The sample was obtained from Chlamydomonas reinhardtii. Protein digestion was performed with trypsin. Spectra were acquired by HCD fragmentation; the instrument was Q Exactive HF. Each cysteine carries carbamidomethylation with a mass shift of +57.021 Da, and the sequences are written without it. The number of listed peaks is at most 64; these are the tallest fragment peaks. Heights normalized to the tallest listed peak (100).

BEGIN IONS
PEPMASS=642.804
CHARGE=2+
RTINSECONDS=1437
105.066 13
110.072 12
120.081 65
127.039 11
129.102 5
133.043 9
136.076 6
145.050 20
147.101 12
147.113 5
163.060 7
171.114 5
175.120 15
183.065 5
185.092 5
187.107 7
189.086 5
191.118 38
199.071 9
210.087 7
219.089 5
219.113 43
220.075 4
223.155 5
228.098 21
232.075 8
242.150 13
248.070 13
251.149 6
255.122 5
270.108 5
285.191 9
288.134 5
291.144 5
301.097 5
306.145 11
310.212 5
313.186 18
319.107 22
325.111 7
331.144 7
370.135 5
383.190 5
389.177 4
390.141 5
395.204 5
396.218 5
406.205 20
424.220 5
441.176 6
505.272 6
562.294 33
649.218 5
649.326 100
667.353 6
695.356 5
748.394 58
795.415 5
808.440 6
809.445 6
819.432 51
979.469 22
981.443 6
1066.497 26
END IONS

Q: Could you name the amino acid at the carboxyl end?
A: Arginine (R).

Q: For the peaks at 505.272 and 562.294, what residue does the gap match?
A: Observed 57.022, residue mass 57.021, matched to glycine (G).

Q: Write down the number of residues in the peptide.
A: 13 residues long.

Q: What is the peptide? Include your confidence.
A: FASCAVSGVSSGR
How sure: 0.99

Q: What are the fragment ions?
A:
120.081: immonium F
133.043: immonium C(cam)
171.114: internal-AV
175.120: y_1
187.107: internal-VS
191.118: a_2
219.113: b_2
220.075: internal-SC-CO
232.075: internal-CA
248.070: internal-SC
288.134: b_3-H2O
301.097: internal-ASC-H2O
306.145: b_3
319.107: internal-ASC
331.144: internal-CAV
389.177: y_4-NH3
390.141: internal-ASCA
406.205: y_4
505.272: y_5
562.294: y_6
649.326: y_7
748.394: y_8
819.432: y_9
979.469: y_10
1066.497: y_11

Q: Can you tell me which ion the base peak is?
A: m/z 649.326 = y_7; the last 7 residues (SGVSSGR), charge 1+.

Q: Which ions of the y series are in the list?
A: y1, y4, y5, y6, y7, y8, y9, y10 and y11.

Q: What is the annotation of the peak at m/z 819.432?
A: At m/z 819.432: y_9, corresponding to the last 9 residues (AVSGVSSGR), charge 1+.

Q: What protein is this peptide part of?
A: Uncharacterized protein (CHLRE_18g750047v5, A0A2K3CNK7), residues 1346 to 1358.